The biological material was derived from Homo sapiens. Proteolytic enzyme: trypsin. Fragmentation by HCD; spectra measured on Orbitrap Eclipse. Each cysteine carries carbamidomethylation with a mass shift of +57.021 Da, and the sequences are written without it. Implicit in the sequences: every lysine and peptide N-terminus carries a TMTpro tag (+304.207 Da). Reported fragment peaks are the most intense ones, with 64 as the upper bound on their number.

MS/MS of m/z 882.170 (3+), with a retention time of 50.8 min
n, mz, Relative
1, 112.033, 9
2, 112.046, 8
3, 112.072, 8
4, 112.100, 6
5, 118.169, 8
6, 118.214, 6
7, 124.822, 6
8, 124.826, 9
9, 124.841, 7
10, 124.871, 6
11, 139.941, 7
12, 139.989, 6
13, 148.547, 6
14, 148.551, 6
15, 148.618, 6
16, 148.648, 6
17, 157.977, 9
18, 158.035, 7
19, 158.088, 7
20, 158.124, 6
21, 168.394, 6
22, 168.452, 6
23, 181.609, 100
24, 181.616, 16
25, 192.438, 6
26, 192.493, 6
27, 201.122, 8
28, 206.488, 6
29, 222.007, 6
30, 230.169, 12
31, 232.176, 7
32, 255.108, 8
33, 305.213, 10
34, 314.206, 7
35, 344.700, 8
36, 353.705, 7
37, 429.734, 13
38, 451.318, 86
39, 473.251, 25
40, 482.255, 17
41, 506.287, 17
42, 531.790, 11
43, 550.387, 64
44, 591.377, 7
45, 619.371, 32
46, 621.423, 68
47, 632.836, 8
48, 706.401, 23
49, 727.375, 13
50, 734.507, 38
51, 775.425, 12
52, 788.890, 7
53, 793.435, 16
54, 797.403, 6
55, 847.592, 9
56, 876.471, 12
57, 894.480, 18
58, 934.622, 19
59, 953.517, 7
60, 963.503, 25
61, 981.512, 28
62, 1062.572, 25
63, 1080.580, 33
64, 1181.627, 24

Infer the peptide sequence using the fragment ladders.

A precursor at m/z 882.170 with charge 3+ means a neutral mass of 2643.488 Da.

y ions, from the C-terminus, starting at water plus a proton (19.018):
y1 451.318: +432.300 = K(+304.21)
y2 550.387: +99.069 = V
y3 621.423: +71.036 = A
y4 734.507: +113.084 = L/I
y5 847.592: +113.085 = L/I
y6 934.622: +87.030 = S
Gap between the last y ion and the whole peptide (MH+): 1709.87 = a gap, not read here

With a proton (1.007) as the starting point, the b ladder from the N-terminus reads:
b2 506.287: +505.280 = perhaps N + S, after taking off the terminal +304.21 (order unknown)
b3 619.371: +113.084 = L/I
b4 706.401: +87.030 = S
b5 793.435: +87.034 = S
b6 894.480: +101.045 = T
b7 981.512: +87.032 = S
b8 1080.580: +99.068 = V
b9 1181.627: +101.047 = T

Across the two ladders, b 1181.627 to the complement of y 934.622: 529.25 = a gap, not read here

So far the sequence reads <gap 505.280>LSSTSVT<gap 529.25>SLLAVK, with masses in place of the unread parts. Leu and Ile weigh the same, so both are written L.

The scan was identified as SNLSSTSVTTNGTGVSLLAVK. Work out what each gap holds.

505.280 Da is [TMTpro]-SN, whose residues add up to 505.282.
529.25 Da is TNGTGV, whose residues add up to 529.250.
Calculated mass 2643.494 Da; observed 2643.488 Da.

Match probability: 99%
Peak annotations: 451.32 y1 | 550.39 y2 | 621.42 y3 | 734.51 y4 | 847.59 y5 | 934.62 y6 | 506.29 b2 | 619.37 b3 | 706.40 b4 | 793.44 b5 | 894.48 b6 | 981.51 b7 | 1080.58 b8 | 1181.63 b9 | 775.43 b5-18 | 876.47 b6-18 | 963.50 b7-18 | 1062.57 b8-18 | 591.38 a3 | 953.52 a7 | 201.12 internal LS | 314.21 internal SLL | 305.21 cleaved tag